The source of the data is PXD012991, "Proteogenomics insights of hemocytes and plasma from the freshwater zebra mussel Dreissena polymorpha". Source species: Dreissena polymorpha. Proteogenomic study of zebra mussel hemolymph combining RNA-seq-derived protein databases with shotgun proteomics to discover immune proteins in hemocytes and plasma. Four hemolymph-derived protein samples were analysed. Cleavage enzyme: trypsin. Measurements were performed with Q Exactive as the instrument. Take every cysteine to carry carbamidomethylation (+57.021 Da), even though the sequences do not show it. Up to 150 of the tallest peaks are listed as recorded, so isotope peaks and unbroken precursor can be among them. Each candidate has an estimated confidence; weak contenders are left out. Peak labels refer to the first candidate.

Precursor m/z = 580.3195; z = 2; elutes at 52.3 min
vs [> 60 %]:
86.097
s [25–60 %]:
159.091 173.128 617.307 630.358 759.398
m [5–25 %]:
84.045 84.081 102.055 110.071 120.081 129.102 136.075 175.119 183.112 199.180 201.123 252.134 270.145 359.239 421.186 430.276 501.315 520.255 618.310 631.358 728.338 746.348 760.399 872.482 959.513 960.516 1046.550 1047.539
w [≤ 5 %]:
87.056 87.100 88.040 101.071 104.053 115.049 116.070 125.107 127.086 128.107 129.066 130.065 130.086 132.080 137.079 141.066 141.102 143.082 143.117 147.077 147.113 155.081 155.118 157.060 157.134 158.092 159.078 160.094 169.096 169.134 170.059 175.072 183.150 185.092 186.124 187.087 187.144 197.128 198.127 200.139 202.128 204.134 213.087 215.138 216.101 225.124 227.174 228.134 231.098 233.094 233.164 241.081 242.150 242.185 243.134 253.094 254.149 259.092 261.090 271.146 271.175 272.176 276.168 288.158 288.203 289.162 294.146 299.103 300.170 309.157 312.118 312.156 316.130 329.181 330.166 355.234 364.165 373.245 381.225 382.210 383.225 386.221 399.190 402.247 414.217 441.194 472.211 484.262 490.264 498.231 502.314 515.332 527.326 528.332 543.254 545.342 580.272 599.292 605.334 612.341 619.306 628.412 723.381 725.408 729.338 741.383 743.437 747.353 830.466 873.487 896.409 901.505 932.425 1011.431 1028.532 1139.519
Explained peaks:
imm L/I: 86.097
y7: 759.398
a2: 173.128
y6: 630.358
y9: 959.513
b3-H2O: 270.145
y5: 501.315
y1: 175.119
b2: 201.123
y10: 1046.550
y8: 872.482
y7 13C: 760.399
b2-H2O: 183.112
y4: 430.276
y9 13C: 960.516
imm E-H2O: 84.045
y3: 359.239
y6 13C: 631.358
imm E: 102.055
internal-SLE-H2O: 312.156
y7-H2O: 741.383
y2: 288.203
y8 13C: 873.487
internal-LE-CO: 215.138
internal-LE: 243.134
y5 13C: 502.314
imm L/I 13C: 87.100
internal-EE: 259.092
b3: 288.158
internal-SS: 175.072
y10-H2O: 1028.532
internal-SLE: 330.166
internal-EE-CO: 231.098
y6-H2O: 612.341
y1-NH3: 158.092
b4-H2O: 383.225
internal-EE-H2O: 241.081
y2-NH3: 271.175
internal-SS-CO: 147.077
internal-SS-H2O: 157.060
internal-LE-H2O: 225.124
b3-H2O 13C: 271.146
b3 13C: 289.162
b2 13C: 202.128
internal-AA: 143.082
Sequences that fit:
1. LSSLEEAAALR [confident, 99%]
Formula: C49H86N14O18
Calculated mass: 1158.6245 Da
Mass error: -0.0 ppm
Bonds covered: 10 of 10
Order not fixed by the main ion series: none
Likely also present: GGLWEPVGCGK (2+), giving b2 115.049, y1 147.113, y2 204.134, b3 228.134, y3 364.165, y4 421.186, y5 520.255, b5 543.254, y6 617.307, y7 746.348, y8 932.425